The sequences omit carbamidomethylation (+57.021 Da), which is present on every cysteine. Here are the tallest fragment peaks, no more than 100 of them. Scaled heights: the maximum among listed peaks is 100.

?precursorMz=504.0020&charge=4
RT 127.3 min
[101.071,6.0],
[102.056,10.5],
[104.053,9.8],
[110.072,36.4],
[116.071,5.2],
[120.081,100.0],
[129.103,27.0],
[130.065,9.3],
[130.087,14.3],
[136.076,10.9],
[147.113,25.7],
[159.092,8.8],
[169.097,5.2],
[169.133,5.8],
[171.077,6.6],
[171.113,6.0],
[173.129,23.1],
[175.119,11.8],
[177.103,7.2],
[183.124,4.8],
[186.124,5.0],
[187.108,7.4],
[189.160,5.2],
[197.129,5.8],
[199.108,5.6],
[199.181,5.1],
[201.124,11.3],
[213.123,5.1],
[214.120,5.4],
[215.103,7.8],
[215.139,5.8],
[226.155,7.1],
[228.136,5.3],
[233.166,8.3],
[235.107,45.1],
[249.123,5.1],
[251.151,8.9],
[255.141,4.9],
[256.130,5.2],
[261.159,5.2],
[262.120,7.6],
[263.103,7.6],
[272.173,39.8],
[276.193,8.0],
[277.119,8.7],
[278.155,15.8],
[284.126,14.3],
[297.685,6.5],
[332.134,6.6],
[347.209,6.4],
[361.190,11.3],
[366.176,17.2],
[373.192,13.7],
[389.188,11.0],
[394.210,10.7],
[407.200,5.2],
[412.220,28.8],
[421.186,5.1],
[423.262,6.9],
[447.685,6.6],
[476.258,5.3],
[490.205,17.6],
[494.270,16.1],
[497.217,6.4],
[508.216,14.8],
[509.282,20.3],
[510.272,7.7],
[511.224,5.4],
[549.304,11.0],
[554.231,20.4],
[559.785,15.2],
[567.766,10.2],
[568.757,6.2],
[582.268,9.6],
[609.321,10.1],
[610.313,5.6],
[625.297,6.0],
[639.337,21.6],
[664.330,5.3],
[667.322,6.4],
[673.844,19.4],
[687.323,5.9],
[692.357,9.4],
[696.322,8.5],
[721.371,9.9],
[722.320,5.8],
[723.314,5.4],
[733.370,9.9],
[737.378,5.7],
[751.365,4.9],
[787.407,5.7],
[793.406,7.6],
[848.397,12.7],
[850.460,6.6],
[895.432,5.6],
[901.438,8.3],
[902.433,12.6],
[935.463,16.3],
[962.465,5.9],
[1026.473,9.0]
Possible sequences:
- KPGEPIDLHMVEIM[+15.9949]EMK (prob. 0.99)
Calculated mass: 2011.9781 Da
Error: +0.4 ppm
Intensity explained: 35%
Cleavages seen: 14 of 16
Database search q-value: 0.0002
Residues whose order the peaks leave open: K1-P2, G3-E4
Peaks accounted for: 147.113 y1+, 278.155 y2+, 407.200 y3+, 554.231 y4+, 667.322 y5+, 895.432 y7+, 1026.473 y8+, 582.268 y9++, 696.322 y11++, 226.155 b2+, 412.220 b4+, 255.141 b5++, 737.378 b7+, 850.460 b8+, 494.270 b9++, 559.785 b10++, 609.321 b11++, 673.844 b12++, 129.103 y1-H2O+, 130.087 y1-NH3+, 389.188 y3-H2O+, 962.465 y8-CH4SO+, 687.323 y11-H2O++, 394.210 b4-H2O+, 721.371 b13-H2O++, 284.126 int(PGE), 366.176 int(DLH), 497.217 int(DLHM), 102.056 E immonium, 104.053 M immonium, 110.072 H immonium

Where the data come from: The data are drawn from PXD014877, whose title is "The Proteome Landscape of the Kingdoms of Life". Experimental condition: organism: Gallus gallus; fraction: high-pH fraction 7. Digested with trypsin. Spectra from Q Exactive, fragmentation method HCD.